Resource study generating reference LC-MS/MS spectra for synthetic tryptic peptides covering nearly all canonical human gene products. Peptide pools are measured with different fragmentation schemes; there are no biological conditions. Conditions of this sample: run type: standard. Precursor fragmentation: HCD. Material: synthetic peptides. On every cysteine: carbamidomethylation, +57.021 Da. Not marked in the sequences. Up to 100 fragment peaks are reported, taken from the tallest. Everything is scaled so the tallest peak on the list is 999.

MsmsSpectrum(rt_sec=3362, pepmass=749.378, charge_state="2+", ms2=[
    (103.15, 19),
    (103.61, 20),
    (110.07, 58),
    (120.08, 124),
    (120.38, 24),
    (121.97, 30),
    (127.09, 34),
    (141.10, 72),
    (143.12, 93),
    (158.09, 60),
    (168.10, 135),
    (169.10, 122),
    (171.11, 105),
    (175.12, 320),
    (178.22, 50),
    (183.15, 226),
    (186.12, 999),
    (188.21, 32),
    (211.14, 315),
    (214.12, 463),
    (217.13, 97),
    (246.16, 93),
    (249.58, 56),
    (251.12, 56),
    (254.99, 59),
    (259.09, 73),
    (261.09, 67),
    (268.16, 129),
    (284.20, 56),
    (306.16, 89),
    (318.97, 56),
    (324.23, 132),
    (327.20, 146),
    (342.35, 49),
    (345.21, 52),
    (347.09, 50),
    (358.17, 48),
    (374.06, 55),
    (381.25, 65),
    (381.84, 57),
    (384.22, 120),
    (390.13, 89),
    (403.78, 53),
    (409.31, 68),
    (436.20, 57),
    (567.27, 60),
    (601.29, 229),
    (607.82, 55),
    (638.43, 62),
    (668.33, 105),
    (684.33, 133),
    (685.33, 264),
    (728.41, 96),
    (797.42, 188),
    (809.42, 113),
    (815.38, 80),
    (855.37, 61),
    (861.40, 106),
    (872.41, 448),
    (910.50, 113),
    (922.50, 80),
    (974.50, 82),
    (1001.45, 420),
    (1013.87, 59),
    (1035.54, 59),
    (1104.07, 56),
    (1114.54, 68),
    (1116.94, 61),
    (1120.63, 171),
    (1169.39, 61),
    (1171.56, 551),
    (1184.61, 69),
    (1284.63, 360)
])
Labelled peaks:
mz,ion
186.12,a2
1171.56,y10
214.12,b2
872.41,y7
1001.45,y8
1284.63,y11
175.12,y1
327.20,b3
120.08,immonium F
384.22,b4
668.33,y5
171.11,int. LG
143.12,int. LG-CO
306.16,y2
815.38,y6
1114.54,y9
855.37,y7-NH3
567.27,y4
158.09,y1-NH3
436.20,y3-NH3
Shortlist:
1) NVLGIEGFTNFMR (99%)
Formula: C67H104N18O19S; Theoretical neutral mass: 1496.7446 Da; Backbone bonds with an ion: 10 of 12; Observed mass: 1496.741 Da; Order taken from the database: N1-V2, N10-F11